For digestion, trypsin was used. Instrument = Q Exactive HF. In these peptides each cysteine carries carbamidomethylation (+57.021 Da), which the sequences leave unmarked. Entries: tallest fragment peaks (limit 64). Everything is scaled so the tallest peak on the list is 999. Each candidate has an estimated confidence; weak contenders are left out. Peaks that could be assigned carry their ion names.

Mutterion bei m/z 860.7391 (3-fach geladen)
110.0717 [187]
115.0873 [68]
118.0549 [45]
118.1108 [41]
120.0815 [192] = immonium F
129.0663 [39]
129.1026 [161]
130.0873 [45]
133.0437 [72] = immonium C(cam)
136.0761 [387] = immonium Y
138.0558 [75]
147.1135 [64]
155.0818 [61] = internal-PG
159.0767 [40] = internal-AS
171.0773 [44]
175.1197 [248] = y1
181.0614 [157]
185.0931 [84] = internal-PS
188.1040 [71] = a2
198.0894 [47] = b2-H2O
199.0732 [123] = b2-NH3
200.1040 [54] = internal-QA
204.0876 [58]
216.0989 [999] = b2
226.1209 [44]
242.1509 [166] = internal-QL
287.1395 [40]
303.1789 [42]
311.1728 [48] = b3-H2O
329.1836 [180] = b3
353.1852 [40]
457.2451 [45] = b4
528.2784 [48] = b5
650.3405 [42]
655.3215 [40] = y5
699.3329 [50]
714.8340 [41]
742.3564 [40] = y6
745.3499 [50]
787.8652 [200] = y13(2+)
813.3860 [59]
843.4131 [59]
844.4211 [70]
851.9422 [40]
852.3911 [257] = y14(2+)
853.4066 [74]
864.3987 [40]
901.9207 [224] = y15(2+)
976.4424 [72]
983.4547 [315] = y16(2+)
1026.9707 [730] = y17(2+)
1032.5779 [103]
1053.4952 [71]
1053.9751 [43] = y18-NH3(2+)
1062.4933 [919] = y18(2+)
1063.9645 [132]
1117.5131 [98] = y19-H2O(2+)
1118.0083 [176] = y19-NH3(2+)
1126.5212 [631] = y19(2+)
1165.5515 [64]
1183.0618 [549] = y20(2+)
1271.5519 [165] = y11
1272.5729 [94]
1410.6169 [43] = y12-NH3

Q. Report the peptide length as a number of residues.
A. The peptide has 22 residues.

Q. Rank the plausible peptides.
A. SQLQASYVEFRPSQGCSPGYYR
ID confidence: very high

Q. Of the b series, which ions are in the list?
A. b2, b3, b4 and b5.